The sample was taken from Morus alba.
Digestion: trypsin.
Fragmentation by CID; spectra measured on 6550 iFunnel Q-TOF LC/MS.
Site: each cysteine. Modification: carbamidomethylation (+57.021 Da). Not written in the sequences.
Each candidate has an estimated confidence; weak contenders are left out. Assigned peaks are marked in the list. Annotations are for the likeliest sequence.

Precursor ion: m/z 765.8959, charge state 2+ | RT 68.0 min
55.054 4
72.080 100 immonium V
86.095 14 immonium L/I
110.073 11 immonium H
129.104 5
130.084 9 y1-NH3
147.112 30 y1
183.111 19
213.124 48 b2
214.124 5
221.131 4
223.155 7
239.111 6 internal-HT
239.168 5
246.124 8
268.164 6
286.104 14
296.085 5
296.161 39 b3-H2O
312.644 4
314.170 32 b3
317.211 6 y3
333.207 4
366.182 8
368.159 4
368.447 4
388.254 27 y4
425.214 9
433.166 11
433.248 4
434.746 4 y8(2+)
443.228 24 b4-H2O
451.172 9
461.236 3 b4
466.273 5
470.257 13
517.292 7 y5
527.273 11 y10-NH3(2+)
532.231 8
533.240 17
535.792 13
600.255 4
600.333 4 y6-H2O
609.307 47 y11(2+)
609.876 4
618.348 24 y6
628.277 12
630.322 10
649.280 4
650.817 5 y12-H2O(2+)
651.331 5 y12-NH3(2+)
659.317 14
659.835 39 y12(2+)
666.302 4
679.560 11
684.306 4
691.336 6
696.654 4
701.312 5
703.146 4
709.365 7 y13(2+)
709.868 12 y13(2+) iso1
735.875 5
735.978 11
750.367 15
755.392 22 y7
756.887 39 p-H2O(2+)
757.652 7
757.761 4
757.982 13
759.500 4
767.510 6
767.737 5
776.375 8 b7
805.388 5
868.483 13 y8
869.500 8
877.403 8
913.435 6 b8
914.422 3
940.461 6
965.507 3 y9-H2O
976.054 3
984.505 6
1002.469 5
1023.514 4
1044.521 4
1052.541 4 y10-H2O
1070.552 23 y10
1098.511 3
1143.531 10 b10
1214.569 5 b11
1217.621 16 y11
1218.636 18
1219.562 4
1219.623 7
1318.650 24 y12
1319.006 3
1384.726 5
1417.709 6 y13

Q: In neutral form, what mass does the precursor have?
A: 1529.777 Da, where the mass equals 2 times (m/z − 1.00728).

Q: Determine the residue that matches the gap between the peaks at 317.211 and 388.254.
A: They sit 71.043 apart, and that matches alanine (A) (residue mass 71.037).

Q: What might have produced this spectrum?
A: [Acetyl]-AVTFSDLHTEAGLK [very strong]

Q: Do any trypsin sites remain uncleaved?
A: There are none.

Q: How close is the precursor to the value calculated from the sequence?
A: Taking 765.8936 as the calculated m/z, the error equals +3.1 ppm.